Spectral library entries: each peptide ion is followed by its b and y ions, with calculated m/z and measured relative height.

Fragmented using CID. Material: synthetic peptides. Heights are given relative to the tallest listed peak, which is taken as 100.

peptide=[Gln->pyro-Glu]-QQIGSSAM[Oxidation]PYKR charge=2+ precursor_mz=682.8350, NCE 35
240.098,9 b2
303.214,5 y2
353.182,15 b3
410.203,19 b4
434.721,3 y7^2+
466.277,3 y3
478.237,7 y8^2+
497.235,14 b5
506.748,24 y9^2+
563.330,100 y4
584.267,2 b6
595.779,5 b11^2+
627.319,3 y11^2+
655.305,5 b7
710.365,16 y5
781.403,18 y6
802.340,4 b8
868.435,22 y7
955.467,9 y8
1012.488,13 y9
1125.572,2 y10

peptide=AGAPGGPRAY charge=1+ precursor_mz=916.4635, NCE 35
409.219,1 y3
411.199,5 b6
506.272,18 y4
508.251,3 b7
563.294,17 y5
620.315,5 y6
664.353,100 b8
717.368,91 y7
735.390,43 b9
788.405,25 y8
845.426,6 y9

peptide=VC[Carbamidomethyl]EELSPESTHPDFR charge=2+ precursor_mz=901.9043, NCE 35
260.106,2 b2
322.187,64 y2
389.149,4 b3
430.206,1 y7^2+
437.214,5 y3
494.728,6 y8^2+
518.192,7 b4
534.267,42 y4
543.254,2 y9^2+
586.770,5 y10^2+
631.276,14 b5
635.274,1 b11^2+
671.326,24 y5
683.801,3 b12^2+
707.833,3 y12^2+
718.308,11 b6
741.314,2 b13^2+
772.374,13 y6
814.849,2 b14^2+
815.360,4 b7
852.370,13 y14^2+
859.406,25 y7
944.403,2 b8
988.448,5 y8
1031.435,3 b9
1085.501,100 y9
1132.483,2 b10
1172.533,57 y10
1269.542,39 b11
1285.617,18 y11
1366.594,5 b12
1414.660,5 y12
1481.621,37 b13
1543.702,7 y13
1628.690,6 b14

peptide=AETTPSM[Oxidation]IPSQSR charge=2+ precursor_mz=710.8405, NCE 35
262.151,3 y2
302.135,2 b3
403.182,6 b4
477.242,4 y4
500.235,2 b5
509.753,64 y9^2+
560.277,29 y10^2+
574.294,87 y5
610.801,21 y11^2+
675.322,2 y12^2+
687.378,16 y6
734.303,3 b7
834.414,4 y7
847.387,24 b8
921.446,5 y8
944.439,1 b9
1018.499,100 y9
1119.546,5 y10
1159.530,3 b11
1220.594,2 y11
1246.562,1 b12

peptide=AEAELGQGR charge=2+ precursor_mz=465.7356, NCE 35
175.119,6 y1
201.087,45 b2
232.140,11 y2
272.124,17 b3
330.177,3 y6^2+
360.199,18 y3
365.696,35 y7^2+
401.167,35 b4
417.220,100 y4
430.217,30 y8^2+
514.251,50 b5
530.305,36 y5
571.272,11 b6
659.347,17 y6
699.331,5 b7
730.384,48 y7
756.352,5 b8

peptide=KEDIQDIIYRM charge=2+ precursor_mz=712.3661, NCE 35
258.145,8 b2
306.159,9 y2
373.172,19 b3
469.223,43 y3
469.742,9 y7^2+
486.256,12 b4
582.307,54 y4
583.797,17 y9^2+
614.314,11 b5
637.841,58 b10^2+
648.319,3 y10^2+
695.391,100 y5
729.341,38 b6
810.418,59 y6
842.425,22 b7
938.476,88 y7
955.509,24 b8
1051.560,51 y8
1118.573,9 b9
1166.587,62 y9
1295.630,56 y10

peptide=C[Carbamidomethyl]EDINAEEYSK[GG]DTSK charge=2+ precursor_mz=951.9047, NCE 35
290.081,8 b2
335.193,13 y3
405.107,58 b3
450.219,29 y4
471.730,1 y7^2+
518.192,24 b4
536.251,3 y8^2+
600.773,2 y9^2+
632.234,13 b5
636.291,5 y10^2+
692.357,37 y5
693.313,14 y11^2+
703.272,21 b6
727.299,6 b11^2+
749.855,10 y12^2+
779.389,77 y6
784.812,3 b12^2+
807.368,16 y13^2+
832.314,15 b7
871.889,6 y14^2+
878.852,11 b14^2+
942.453,74 y7
961.357,6 b8
1071.495,62 y8
1124.420,14 b9
1200.538,79 y9
1211.452,6 b10
1271.575,84 y10
1385.618,100 y11
1453.590,11 b11
1498.702,22 y12
1568.617,16 b12
1613.729,3 y13